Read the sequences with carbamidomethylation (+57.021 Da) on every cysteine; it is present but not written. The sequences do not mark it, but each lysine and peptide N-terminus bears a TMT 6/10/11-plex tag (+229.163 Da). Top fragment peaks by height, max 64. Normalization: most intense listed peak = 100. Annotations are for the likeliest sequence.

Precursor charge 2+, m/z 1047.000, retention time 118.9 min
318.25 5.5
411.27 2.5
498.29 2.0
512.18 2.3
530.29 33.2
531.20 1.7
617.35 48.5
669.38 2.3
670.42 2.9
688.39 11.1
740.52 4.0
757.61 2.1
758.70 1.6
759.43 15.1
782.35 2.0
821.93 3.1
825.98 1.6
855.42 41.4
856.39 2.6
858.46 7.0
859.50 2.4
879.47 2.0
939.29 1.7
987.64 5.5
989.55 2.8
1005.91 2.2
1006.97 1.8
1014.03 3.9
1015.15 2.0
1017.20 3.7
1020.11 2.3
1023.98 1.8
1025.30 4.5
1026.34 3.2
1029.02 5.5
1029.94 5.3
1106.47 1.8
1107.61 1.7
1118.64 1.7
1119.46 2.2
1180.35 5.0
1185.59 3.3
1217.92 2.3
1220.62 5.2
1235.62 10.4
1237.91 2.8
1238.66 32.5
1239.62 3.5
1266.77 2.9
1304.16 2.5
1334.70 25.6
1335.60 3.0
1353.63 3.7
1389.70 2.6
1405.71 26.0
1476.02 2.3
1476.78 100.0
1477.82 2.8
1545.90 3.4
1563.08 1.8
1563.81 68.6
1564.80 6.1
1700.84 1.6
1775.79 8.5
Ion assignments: 318.25 y3, 530.29 y5, 617.35 y6, 688.39 y7, 759.43 y8, 858.46 y9, 987.64 y10, 1238.66 y13, 1353.63 y14, 1700.84 y17, 669.38 b3, 740.52 b4, 855.42 b5, 1235.62 b9, 1334.70 b10, 1405.71 b11, 1476.78 b12, 1563.81 b13, 1775.79 b15, 670.42 y7-H2O, 1220.62 y13-H2O, 1545.90 b13-H2O, 531.20 y5 M+1, 856.39 b5 M+1, 859.50 y9 M+1, 1239.62 y13 M+1, 1477.82 b12 M+1, 1564.80 b13 M+1
Peptide call: YFEADPPGQ[Deamidated]VAASPDPTT
How sure: 80%
Measured neutral mass: 2091.985 Da

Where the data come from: The sample under study is from Homo sapiens. For digestion, trypsin was used. The instrument in this experiment was Orbitrap Fusion Lumos; ions were fragmented by CID. Low-resolution MS/MS; allow 0.5 m/z on fragment masses.